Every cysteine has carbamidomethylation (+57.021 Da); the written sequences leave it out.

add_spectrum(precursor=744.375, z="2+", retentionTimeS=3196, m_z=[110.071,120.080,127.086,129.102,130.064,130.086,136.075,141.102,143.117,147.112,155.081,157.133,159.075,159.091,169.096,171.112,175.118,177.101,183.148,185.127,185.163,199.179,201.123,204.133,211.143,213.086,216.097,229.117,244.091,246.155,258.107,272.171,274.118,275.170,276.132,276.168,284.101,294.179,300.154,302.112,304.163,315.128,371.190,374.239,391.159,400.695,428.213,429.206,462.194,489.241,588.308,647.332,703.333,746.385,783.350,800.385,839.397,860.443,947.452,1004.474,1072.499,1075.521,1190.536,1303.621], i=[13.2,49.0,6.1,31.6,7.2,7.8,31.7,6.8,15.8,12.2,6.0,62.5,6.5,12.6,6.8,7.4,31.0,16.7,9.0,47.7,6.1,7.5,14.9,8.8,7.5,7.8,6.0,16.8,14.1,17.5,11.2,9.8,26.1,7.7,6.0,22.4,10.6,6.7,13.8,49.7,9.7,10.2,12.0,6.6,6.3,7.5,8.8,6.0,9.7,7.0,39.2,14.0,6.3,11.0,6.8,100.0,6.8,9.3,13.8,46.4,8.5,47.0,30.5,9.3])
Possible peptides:
- AIIDAGFPDVNEAR | 99%
Mods: none
Calculated monoisotopic mass: 1486.7416 Da
Matched intensity: 56%
Fragment matches: immonium F (120.080), a2 (157.133), y1 (175.118), b2 (185.127), internal-ID-CO (201.123), internal-PD (213.086), internal-NE-CO (216.097), internal-ID (229.117), internal-NE (244.091), y2 (246.155), internal-AGF (276.132), internal-IDA (300.154), internal-NEA (315.128), internal-DAGF (391.159), y7++ (400.695), y4 (489.241), y5 (588.308), y6 (703.333), y7 (800.385), y8 (947.452), y9 (1004.474), y10 (1075.521), y11 (1190.536), y12 (1303.621)
Looks chimeric with: DWISQNVSADVAGK [z=2] - y1 (147.112), y2 (204.133), y3 (275.170), b2 (302.112), y4 (374.239), y7 (647.332), y9 (860.443)

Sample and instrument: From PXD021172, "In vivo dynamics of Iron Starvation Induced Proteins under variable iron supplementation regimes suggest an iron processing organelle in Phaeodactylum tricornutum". The sample originates from Phaeodactylum tricornutum. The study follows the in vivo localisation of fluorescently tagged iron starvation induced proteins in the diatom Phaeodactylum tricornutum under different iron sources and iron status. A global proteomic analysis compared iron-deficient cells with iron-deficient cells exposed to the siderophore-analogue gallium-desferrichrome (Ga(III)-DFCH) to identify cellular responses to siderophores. Sample details: material: cells. Enzyme: trypsin. Data acquired on Q Exactive Plus.